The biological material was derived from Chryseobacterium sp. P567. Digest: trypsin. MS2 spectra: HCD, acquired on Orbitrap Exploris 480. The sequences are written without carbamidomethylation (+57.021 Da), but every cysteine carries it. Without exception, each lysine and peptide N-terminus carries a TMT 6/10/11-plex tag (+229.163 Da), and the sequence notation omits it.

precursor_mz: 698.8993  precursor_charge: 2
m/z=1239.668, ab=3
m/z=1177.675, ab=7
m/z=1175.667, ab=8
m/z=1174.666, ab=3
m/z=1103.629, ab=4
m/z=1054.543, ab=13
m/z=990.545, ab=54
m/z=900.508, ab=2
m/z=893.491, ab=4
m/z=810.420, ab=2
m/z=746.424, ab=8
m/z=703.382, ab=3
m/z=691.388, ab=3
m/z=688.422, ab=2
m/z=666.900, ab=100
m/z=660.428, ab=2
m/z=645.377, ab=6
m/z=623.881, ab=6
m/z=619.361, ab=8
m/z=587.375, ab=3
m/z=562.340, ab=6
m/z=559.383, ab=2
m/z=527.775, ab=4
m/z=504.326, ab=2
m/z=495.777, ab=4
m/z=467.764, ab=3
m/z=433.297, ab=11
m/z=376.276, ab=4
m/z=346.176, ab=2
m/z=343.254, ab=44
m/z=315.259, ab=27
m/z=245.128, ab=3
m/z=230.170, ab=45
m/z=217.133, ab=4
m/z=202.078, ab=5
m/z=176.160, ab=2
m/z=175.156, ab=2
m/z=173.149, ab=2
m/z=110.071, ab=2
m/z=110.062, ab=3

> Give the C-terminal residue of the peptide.
That is lysine (K).

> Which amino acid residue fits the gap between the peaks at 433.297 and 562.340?
The difference is 129.043, which corresponds to glutamate (E), residue mass 129.043.

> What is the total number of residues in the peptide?
The peptide is 8 residues long.

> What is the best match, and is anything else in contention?
LPFTM[+15.9949]EGK (confidence 0.99)

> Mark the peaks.
230.170 -> whole tag, 315.259 -> a1, 343.254 -> b1, 346.176 -> internal PFT, 376.276 -> y1, 433.297 -> y2, 495.777 -> y7-CH4SO 2+, 527.775 -> y7 2+, 559.383 -> a3, 562.340 -> y3, 587.375 -> b3, 645.377 -> y4-CH4SO, 660.428 -> a4, 666.900 -> prec-CH4SO 2+, 688.422 -> b4, 746.424 -> y5-CH4SO, 810.420 -> y5, 893.491 -> y6-CH4SO, 900.508 -> b6-CH4SO, 990.545 -> y7-CH4SO, 1054.543 -> y7

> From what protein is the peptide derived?
Transketolase (EG352_19990, A0A1Z3W8K2, Chryseobacterium indologenes), residues 53 to 60; number of other genes with the same peptide: 3.

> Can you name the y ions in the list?
y1, y2, y3, y5 and y7.